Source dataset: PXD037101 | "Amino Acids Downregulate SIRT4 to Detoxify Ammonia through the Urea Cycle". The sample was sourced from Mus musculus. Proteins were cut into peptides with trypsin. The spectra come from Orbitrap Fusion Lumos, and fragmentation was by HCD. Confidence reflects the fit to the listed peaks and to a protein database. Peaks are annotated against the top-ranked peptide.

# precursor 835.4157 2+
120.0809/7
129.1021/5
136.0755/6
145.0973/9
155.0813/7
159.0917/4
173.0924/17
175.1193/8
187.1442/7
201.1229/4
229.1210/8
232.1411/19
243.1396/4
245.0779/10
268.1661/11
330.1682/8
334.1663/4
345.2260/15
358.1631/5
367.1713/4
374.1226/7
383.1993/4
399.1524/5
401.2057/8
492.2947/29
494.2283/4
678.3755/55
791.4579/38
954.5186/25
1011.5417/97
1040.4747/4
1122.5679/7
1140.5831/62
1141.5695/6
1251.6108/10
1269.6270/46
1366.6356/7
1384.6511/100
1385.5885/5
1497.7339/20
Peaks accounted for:
175.1193 → y1
232.1411 → y2
345.2260 → y3
492.2947 → y4
678.3755 → y5
791.4579 → y6
954.5186 → y7
1011.5417 → y8
1140.5831 → y9
1269.6270 → y10
1384.6511 → y11
1497.7339 → y12
173.0924 → b2
401.2057 → b4
1122.5679 → y9-H2O
1251.6108 → y10-H2O
1366.6356 → y11-H2O
155.0813 → b2-H2O
268.1661 → b3-H2O
383.1993 → b4-H2O
145.0973 → a2
201.1229 → int ID-CO
229.1210 → int ID
245.0779 → int DE
330.1682 → int TID
358.1631 → int IDE
374.1226 → int DEE
120.0809 → Imm-F
136.0755 → Imm-Y
159.0917 → Imm-W
Candidate: ATIDEEGYIWFLGR
Estimated confidence: firm, 99%
Molecular formula: C78H112N18O23
Precursor mass error: +1.2 ppm
From protein: Acyl-coenzyme A synthetase ACSM1, mitochondrial (Acsm1, Q91VA0)
Species: Mus musculus
Neutral mass: 1668.817 Da
Order taken from the database: A1-T2